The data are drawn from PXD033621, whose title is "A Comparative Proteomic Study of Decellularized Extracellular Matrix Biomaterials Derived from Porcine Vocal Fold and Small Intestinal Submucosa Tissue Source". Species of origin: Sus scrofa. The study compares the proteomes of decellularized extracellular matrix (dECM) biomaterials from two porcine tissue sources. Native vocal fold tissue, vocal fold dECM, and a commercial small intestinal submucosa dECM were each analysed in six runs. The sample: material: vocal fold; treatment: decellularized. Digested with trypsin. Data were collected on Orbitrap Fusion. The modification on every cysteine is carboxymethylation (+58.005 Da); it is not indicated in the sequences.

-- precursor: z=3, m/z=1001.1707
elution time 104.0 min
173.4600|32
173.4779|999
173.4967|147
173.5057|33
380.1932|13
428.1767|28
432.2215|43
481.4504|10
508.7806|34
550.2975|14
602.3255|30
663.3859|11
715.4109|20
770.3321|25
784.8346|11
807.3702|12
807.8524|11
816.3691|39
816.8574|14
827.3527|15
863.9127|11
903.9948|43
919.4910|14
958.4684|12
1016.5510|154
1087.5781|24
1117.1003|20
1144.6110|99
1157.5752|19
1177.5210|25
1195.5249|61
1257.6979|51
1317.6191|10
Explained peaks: y4 at 432.2215; y6 +GL at 602.3255; y7 +L at 715.4109; y9 +GF at 919.4910; y10 +P at 1016.5510; y10^2 at 508.7806; y11 +A at 1087.5781; y12 +G at 1144.6110; y13 +L at 1257.6979; y19^2 at 903.9948; b5 at 428.1767; b9 at 770.3321; b10 +G at 827.3527; b14 at 1195.5249; b14-H2O at 1177.5210; internal-PGPQ at 380.1932; internal-PGPQGI at 550.2975
Best hit: GPSGEP[Oxidation]GTAGPP[Oxidation]GTPGPQGILGAPGFLGLP[Oxidation]GSR
Certainty: speculative, 35%
Other possibilities: none of these, fair, 65%